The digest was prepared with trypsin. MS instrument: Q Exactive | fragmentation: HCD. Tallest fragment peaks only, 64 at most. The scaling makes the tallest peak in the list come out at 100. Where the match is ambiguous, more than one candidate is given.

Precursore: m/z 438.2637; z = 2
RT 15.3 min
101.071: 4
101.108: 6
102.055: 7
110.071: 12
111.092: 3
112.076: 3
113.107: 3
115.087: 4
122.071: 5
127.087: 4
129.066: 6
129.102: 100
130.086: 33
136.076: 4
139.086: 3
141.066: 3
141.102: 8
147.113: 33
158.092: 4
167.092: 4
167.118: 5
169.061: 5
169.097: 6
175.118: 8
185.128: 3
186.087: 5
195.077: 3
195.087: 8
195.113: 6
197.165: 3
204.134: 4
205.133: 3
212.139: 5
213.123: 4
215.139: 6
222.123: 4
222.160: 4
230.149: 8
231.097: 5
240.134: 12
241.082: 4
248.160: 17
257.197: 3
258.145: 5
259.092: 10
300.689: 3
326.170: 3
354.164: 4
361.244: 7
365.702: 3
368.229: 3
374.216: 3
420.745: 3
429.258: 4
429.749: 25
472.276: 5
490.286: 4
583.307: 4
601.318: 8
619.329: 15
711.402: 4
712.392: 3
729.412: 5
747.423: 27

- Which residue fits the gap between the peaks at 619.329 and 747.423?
  The gap amounts to 128.094; the matching residue is lysine (K) at residue mass 128.095.

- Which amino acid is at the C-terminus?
  Lysine [K].

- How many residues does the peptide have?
  Its length is 7 residues.

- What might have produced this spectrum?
  KKEELTK
Conf.: secure
Lower-ranked matches: none

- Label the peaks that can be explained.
  a1 at 101.108, E immonium at 102.055, y1-H2O at 129.102, y1-NH3 at 130.086, y1 at 147.113, internal-LT at 215.139, y2-H2O at 230.149, internal-EE-CO at 231.097, internal-EE-H2O at 241.082, y2 at 248.160, b2 at 257.197, b4++ at 258.145, internal-EE at 259.092, y3 at 361.244, y6-NH3++ at 365.702, b3-H2O at 368.229, y6++ at 374.216, precursor-H2O++ at 429.258, precursor-NH3++ at 429.749, y4-H2O at 472.276, y4 at 490.286, y5-H2O at 601.318, y5 at 619.329, b6-H2O at 711.402, b6-NH3 at 712.392, b6 at 729.412, y6 at 747.423

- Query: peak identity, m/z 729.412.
  mz=729.412; ion=b6; description=the first 6 residues (KKEELT), charge 1+

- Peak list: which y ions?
  y1, y2, y3, y4, y5 and y6.

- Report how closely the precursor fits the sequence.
  The calculated m/z comes out at 438.2635, for an error of +0.5 ppm.

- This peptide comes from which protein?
  Large ribosomal subunit protein uL29 (bma-rpl-35, A0A0J9XRU7), residues 13 to 19.